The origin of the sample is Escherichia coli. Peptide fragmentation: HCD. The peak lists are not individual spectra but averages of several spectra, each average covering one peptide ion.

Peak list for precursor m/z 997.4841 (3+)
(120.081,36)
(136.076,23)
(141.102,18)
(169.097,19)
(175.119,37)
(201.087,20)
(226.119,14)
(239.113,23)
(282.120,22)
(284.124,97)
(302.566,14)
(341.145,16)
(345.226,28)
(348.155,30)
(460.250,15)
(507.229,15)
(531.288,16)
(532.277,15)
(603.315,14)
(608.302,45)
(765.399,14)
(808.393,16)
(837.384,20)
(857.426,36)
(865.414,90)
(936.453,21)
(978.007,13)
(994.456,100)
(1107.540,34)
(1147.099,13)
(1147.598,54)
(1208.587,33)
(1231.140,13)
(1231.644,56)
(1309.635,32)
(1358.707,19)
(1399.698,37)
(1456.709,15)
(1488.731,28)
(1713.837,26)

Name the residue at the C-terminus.
R = arginine.

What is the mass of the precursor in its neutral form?
2989.430 Da, found by subtracting 1.00728 from the m/z and multiplying the difference by 3.

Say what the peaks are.
175.119	y1 +R
345.226	y3 +AV
460.250	y4 +D
531.288	y5 +A
808.393	y7 +NY
865.414	y8 +G
994.456	y9 +E
1107.540	y10 +I
1208.587	y11 +T
1309.635	y12 +T
1456.709	y13 +F
201.087	b2 +EA
348.155	b3 +F
532.277	b5 +LA
603.315	b6 +A
120.081	imm. F
136.076	imm. Y

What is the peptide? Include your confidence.
1. EAFLAAQQGSTSTELFTTIEGNYADAVR (very strong, 98%)

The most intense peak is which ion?
m/z 994.456 is due to y9, that is, the last 9 residues (EGNYADAVR), charge 1+.